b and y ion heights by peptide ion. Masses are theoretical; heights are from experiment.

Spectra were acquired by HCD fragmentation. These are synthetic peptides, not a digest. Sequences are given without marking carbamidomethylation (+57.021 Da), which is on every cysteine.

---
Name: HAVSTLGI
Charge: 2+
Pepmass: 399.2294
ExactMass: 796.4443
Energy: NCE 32
MZ: [132.102,189.123,209.103,308.172,395.204,496.251,609.336,666.357]
intensity: [100,93,92,56,13,39,7,14]
annotation: ["y(1)+","y(2)+","b(2)+","b(3)+","b(4)+","b(5)+","b(6)+","b(7)+"]

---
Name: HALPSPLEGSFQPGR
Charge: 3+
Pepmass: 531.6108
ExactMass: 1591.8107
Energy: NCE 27
MZ: [165.100,175.119,209.103,232.140,253.640,302.166,302.664,322.187,329.193,358.708,423.229,451.740,457.252,495.256,506.272,544.280,604.320,691.352,716.409,748.374,845.452,877.416,902.473,989.505,990.500]
intensity: [4,4,11,2,2,47,15,20,73,11,13,10,26,3,79,11,36,26,43,100,11,69,5,7,14]
annotation: ["y(3)++","y(1)+","b(2)+","y(2)+","b(5)++","b(6)++","y(5)++","b(3)+","y(3)+","b(7)++","b(8)++","b(9)++","y(4)+","b(10)++","b(5)+","y(10)++","y(5)+","y(6)+","b(7)+","y(7)+","b(8)+","y(8)+","b(9)+","b(10)+","y(9)+"]

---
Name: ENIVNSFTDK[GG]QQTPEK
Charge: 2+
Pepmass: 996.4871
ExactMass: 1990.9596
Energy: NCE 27
MZ: [147.113,244.093,357.177,373.208,456.245,474.256,570.288,602.314,657.320,668.331,711.847,730.373,768.868,810.387,818.402,874.944,931.966,972.511,1087.538,1188.585,1335.654,1390.660,1422.686,1518.718,1536.729,1619.766,1635.797]
intensity: [5,83,95,100,28,35,8,19,11,4,7,16,16,5,33,12,5,30,34,62,47,5,59,9,88,13,25]
annotation: ["y(1)+","b(2)+","b(3)+","y(3)+","b(4)+","y(4)+","b(5)+","y(5)+","b(6)+","y(10)++","y(11)++","y(6)+","y(12)++","b(13)++","y(13)++","y(14)++","y(15)++","y(7)+","y(8)+","y(9)+","y(10)+","b(11)+","y(11)+","b(12)+","y(12)+","b(13)+","y(13)+"]

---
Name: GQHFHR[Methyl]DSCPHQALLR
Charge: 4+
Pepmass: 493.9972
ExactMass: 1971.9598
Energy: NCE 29
MZ: [175.119,186.087,288.203,323.146,369.224,401.287,417.751,456.238,458.535,470.215,472.324,501.222,501.925,524.901,541.282,550.948,570.244,596.634,600.383,687.299,737.442,751.329,752.383,825.918,834.494]
intensity: [14,15,6,9,2,9,7,9,10,2,44,13,21,7,7,52,8,100,45,13,5,2,7,3,6]
annotation: ["y(1)+","b(2)+","y(2)+","b(3)+","y(6)++","y(3)+","y(7)++","y(11)+++","b(11)+++","b(4)+","y(4)+","b(12)+++","y(12)+++","b(13)+++","y(9)++","y(13)+++","b(9)++","y(14)+++","y(5)+","b(11)++","y(6)+","b(12)++","y(12)++","y(13)++","y(7)+"]

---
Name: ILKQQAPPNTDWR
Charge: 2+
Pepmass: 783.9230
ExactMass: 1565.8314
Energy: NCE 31
MZ: [175.119,227.175,355.270,361.198,443.214,476.225,483.329,611.388,670.839,682.425,727.381,788.369,885.421,956.458,1084.517,1206.648,1212.576,1340.671]
intensity: [6,5,3,50,5,1,15,5,24,19,5,9,100,31,22,4,25,4]
annotation: ["y(1)+","b(2)+","b(3)+","y(2)+","y(7)++","y(3)+","b(4)+","b(5)+","y(11)++","b(6)+","y(12)++","y(6)+","y(7)+","y(8)+","y(9)+","b(11)+","y(10)+","y(11)+"]

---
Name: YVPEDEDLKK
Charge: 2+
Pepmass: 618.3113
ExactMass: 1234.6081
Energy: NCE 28
MZ: [147.113,263.139,388.292,487.245,503.319,536.780,632.361,747.388,876.431,973.484]
intensity: [4,10,4,100,1,2,2,7,7,63]
annotation: ["y(1)+","b(2)+","y(3)+","y(8)++","y(4)+","y(9)++","y(5)+","y(6)+","y(7)+","y(8)+"]

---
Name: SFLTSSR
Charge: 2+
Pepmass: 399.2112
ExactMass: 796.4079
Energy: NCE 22
MZ: [235.108,262.151,282.161,348.192,349.183,355.695,449.239,450.231,563.315,710.383]
intensity: [43,1,6,6,11,2,2,53,100,1]
annotation: ["b(2)+","y(2)+","y(5)++","b(3)+","y(3)+","y(6)++","b(4)+","y(4)+","y(5)+","y(6)+"]

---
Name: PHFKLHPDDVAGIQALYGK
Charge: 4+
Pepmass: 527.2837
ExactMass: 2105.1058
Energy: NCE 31
MZ: [147.113,204.134,235.119,340.192,367.198,382.187,480.282,486.756,544.270,551.319,593.804,629.322,657.833,679.377,714.375,760.425,778.404,792.461,849.483,1314.659]
intensity: [7,31,36,3,45,3,22,3,25,49,26,15,100,31,18,9,4,1,3,3]
annotation: ["y(1)+","y(2)+","b(2)+","y(6)++","y(3)+","b(3)+","y(4)+","b(8)++","b(9)++","y(5)+","b(10)++","b(11)++","b(12)++","y(6)+","b(13)++","b(6)+","b(14)++","y(7)+","y(8)+","b(12)+"]

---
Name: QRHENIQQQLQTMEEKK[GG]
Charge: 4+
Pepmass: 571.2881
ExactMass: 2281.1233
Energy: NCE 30
MZ: [260.137,261.156,285.167,333.159,345.509,389.251,389.701,425.890,453.731,502.259,517.760,581.789,638.331,647.336,665.311,702.361,778.395,879.424,906.454,1007.483,1034.513]
intensity: [5,16,8,20,12,16,14,5,39,11,64,100,33,46,14,18,42,52,12,8,7]
annotation: ["b(6)+++","y(1)+","b(2)+","b(5)++","b(8)+++","y(2)+","b(6)++","b(10)+++","b(7)++","b(12)+++","b(8)++","b(9)++","b(10)++","y(4)+","b(5)+","b(11)++","b(6)+","y(6)+","b(7)+","y(7)+","b(8)+"]

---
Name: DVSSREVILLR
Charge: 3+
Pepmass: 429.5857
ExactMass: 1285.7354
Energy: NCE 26
MZ: [175.119,215.103,288.203,401.287,493.311,514.371,536.827,674.310,773.379]
intensity: [2,6,2,5,4,4,100,2,2]
annotation: ["y(1)+","b(2)+","y(2)+","y(3)+","y(8)++","y(4)+","y(9)++","b(6)+","b(7)+"]

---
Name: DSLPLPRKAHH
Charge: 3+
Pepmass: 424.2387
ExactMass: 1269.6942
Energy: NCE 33
MZ: [156.077,203.066,293.136,373.214,429.756,478.283,534.825,578.341,745.422]
intensity: [46,12,1,15,6,100,12,2,11]
annotation: ["y(1)+","b(2)+","y(2)+","y(6)++","y(7)++","y(8)++","y(9)++","y(10)++","y(6)+"]

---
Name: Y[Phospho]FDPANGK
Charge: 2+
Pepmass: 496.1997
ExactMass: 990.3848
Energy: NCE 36
MZ: [147.113,204.134,243.637,301.151,318.177,389.214,391.105,486.267,506.132,601.294]
intensity: [13,16,3,12,27,16,21,100,2,21]
annotation: ["y(1)+","y(2)+","y(5)++","y(6)++","y(3)+","y(4)+","b(2)+","y(5)+","b(3)+","y(6)+"]

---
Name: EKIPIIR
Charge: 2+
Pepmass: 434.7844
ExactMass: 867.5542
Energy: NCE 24
MZ: [175.119,249.674,258.145,288.203,306.216,370.263,371.229,401.287,498.340,611.424]
intensity: [3,4,7,1,2,3,24,2,100,26]
annotation: ["y(1)+","y(4)++","b(2)+","y(2)+","y(5)++","y(6)++","b(3)+","y(3)+","y(4)+","y(5)+"]